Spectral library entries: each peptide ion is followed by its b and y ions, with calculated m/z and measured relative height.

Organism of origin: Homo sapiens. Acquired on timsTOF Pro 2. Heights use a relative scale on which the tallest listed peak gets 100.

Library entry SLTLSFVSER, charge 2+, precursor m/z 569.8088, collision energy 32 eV
302.1711 ... 24.49 [b_3]
391.1936 ... 71.44 [y_3]
490.2620 ... 80.62 [y_4]
637.3304 ... 61.23 [y_5]
724.3624 ... 100.00 [y_6]
837.4465 ... 28.56 [y_7]
938.4942 ... 53.08 [y_8]

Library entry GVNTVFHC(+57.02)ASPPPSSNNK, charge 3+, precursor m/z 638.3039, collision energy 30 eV
372.1878 ... 70.02 [b_4]
375.1987 ... 54.00 [y_3]
420.7141 ... 48.00 [y_8++]
458.2107 ... 21.00 [b_8++]
462.2307 ... 24.00 [y_4]
464.2302 ... 49.00 [y_9++]
493.7293 ... 10.00 [b_9++]
537.2453 ... 14.00 [b_10++]
549.2627 ... 39.99 [y_5]
585.7717 ... 20.00 [b_11++]
634.2980 ... 60.99 [b_12++]
646.3155 ... 60.01 [y_6]
682.8244 ... 10.00 [b_13++]
721.8277 ... 31.01 [y_13++]
726.3405 ... 58.01 [b_14++]
743.3682 ... 56.01 [y_7]
755.3835 ... 25.00 [b_7]
821.8857 ... 11.00 [y_15++]
840.4210 ... 100.00 [y_8]
878.9072 ... 36.01 [y_16++]
927.4531 ... 37.99 [y_9]
1073.4833 ... 52.98 [b_10]
1158.5208 ... 12.00 [y_11]
1170.5360 ... 33.01 [b_11]

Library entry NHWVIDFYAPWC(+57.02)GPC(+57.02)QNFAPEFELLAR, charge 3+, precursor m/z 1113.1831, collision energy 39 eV
487.7689 ... 71.63 [y_8++]
537.2568 ... 44.78 [b_4]
573.7720 ... 31.35 [b_9++]
601.3668 ... 47.75 [y_5]
650.3409 ... 73.14 [b_5]
765.3679 ... 100.00 [b_6]
846.4141 ... 79.10 [y_14++]
874.9249 ... 14.93 [y_15++]
912.4363 ... 77.59 [b_7]
954.9402 ... 31.35 [y_16++]
974.5306 ... 55.22 [y_8]
1045.5676 ... 31.35 [y_9]
1075.4996 ... 37.30 [b_8]
1096.5062 ... 19.40 [y_18++]
1132.0248 ... 68.65 [y_19++]
1146.5367 ... 31.35 [b_9]
1146.9907 ... 74.61 [b_18++]
1182.5093 ... 34.33 [b_19++]
1192.6361 ... 34.33 [y_10]
1213.5564 ... 71.63 [y_20++]
1243.5895 ... 38.79 [b_10]
1295.5570 ... 71.63 [b_21++]
1306.6790 ... 17.91 [y_11]
1344.6041 ... 31.35 [y_22++]
1433.6125 ... 34.33 [b_23++]
1589.6995 ... 35.82 [b_12]
1646.7209 ... 32.84 [b_13]

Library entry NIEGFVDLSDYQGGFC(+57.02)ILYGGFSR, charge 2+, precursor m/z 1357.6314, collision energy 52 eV
357.1768 ... 17.24 [b_3]
466.2408 ... 18.97 [y_4]
523.2623 ... 24.13 [y_5]
660.3351 ... 100.00 [b_6]
686.3256 ... 36.21 [y_6]
1072.5244 ... 58.64 [y_9]

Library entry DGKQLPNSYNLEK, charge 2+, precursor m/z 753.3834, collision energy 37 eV
389.2395 ... 50.78 [y_3]
503.2824 ... 50.00 [y_4]
542.2933 ... 32.03 [b_5]
666.3457 ... 34.38 [y_5]
753.3777 ... 100.00 [y_6]
753.3890 ... 8.59 [b_7]

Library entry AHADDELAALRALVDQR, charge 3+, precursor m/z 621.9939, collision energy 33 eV
280.1404 ... 27.27 [b_3]
303.1775 ... 100.00 [y_2]
395.1674 ... 11.36 [b_4]
418.2045 ... 36.35 [y_3]
517.2729 ... 23.86 [y_4]
556.8304 ... 47.73 [y_10++]
613.3724 ... 63.62 [y_11++]
630.3569 ... 57.96 [y_5]
639.2369 ... 23.86 [b_6]
674.3544 ... 28.42 [b_13++]
677.8937 ... 38.65 [y_12++]
701.3940 ... 12.50 [y_6]
735.4072 ... 29.54 [y_13++]
752.3210 ... 13.64 [b_7]
792.9207 ... 48.85 [y_14++]
828.4392 ... 30.69 [y_15++]
857.4952 ... 12.50 [y_7]
1007.4792 ... 22.73 [b_10]

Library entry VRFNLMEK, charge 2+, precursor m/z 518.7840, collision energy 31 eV
276.1554 ... 43.29 [y_2]
407.1959 ... 30.59 [y_3]
517.2881 ... 50.73 [b_4]
520.2800 ... 23.13 [y_4]
630.3722 ... 100.00 [b_5]
634.3229 ... 28.37 [y_5]
761.4127 ... 32.08 [b_6]
781.3913 ... 17.91 [y_6]
890.4553 ... 23.13 [b_7]

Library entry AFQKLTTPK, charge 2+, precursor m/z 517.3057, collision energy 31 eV
244.1656 ... 51.86 [y_2]
345.2133 ... 64.21 [y_3]
347.1714 ... 12.35 [b_3]
446.2609 ... 72.85 [y_4]
475.2664 ... 100.00 [b_4]
559.3450 ... 95.07 [y_5]
588.3504 ... 48.14 [b_5]
687.4399 ... 65.43 [y_6]
689.3981 ... 33.33 [b_6]
790.4457 ... 45.68 [b_7]
815.4985 ... 61.72 [y_7]

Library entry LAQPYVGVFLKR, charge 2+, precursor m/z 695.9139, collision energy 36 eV
303.2139 ... 68.51 [y_2]
416.2980 ... 44.43 [y_3]
563.3664 ... 85.21 [y_4]
719.4563 ... 74.07 [y_6]
729.3930 ... 64.79 [b_7]
818.5247 ... 42.60 [y_7]
981.5880 ... 37.04 [y_8]
1078.6407 ... 100.00 [y_9]

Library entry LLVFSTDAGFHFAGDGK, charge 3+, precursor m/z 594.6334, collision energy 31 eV
319.1612 ... 50.59 [y_3]
376.1827 ... 57.81 [y_4]
447.2198 ... 13.26 [y_5]
503.7407 ... 13.26 [y_10++]
561.2542 ... 28.91 [y_11++]
594.2882 ... 50.59 [y_6]
655.2940 ... 49.39 [y_13++]
728.8282 ... 26.51 [y_14++]
731.3471 ... 84.33 [y_7]
778.3624 ... 24.10 [y_15++]
935.4370 ... 100.00 [y_9]
1006.4741 ... 15.66 [y_10]
1121.5011 ... 16.87 [y_11]